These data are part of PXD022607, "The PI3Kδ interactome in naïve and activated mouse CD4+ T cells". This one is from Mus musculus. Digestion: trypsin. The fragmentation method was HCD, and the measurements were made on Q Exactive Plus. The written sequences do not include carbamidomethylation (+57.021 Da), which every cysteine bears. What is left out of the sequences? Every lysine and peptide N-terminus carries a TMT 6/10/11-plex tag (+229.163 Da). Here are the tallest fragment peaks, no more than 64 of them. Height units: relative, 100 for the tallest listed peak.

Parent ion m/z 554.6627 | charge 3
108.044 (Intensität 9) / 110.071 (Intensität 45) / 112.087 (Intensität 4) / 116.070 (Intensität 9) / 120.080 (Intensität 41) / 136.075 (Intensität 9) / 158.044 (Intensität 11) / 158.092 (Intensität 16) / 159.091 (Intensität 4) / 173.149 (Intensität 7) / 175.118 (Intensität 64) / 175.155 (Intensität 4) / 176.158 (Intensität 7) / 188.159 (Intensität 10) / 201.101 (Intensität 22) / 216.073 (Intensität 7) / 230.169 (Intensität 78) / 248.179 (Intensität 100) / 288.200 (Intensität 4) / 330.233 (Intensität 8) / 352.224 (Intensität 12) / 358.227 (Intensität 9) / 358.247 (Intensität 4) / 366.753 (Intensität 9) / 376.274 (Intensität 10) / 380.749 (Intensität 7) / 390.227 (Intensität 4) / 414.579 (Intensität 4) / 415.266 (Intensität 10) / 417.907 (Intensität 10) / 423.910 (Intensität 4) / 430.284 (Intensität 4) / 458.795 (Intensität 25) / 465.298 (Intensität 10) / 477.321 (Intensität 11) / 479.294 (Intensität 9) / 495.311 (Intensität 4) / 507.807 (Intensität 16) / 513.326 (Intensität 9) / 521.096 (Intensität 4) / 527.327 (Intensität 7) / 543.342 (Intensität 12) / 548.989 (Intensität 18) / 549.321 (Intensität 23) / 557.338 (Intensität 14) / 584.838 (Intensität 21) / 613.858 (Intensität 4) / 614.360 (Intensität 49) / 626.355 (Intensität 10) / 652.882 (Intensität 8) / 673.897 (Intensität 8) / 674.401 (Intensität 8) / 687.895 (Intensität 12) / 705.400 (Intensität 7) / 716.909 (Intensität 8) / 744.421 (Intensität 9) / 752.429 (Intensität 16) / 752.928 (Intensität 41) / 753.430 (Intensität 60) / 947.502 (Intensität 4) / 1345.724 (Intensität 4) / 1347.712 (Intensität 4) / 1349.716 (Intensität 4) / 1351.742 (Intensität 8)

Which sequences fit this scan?
QKNQGVNFLR
Estimated probability: 99%

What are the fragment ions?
[(112.087, "imm. R-NH3"), (120.080, "imm. F"), (158.092, "y1-NH3"), (175.118, "y1"), (230.169, "tag ion"), (288.200, "y2"), (330.233, "a1"), (358.227, "b1"), (358.247, "b2++"), (415.266, "b3++"), (479.294, "b4++"), (507.807, "b5++"), (548.989, "precursor-NH3+++"), (549.321, "precursor-NH3+++ M+1"), (557.338, "b6++"), (614.360, "b7++"), (652.882, "y9++"), (687.895, "b8++"), (705.400, "y6"), (947.502, "y8")]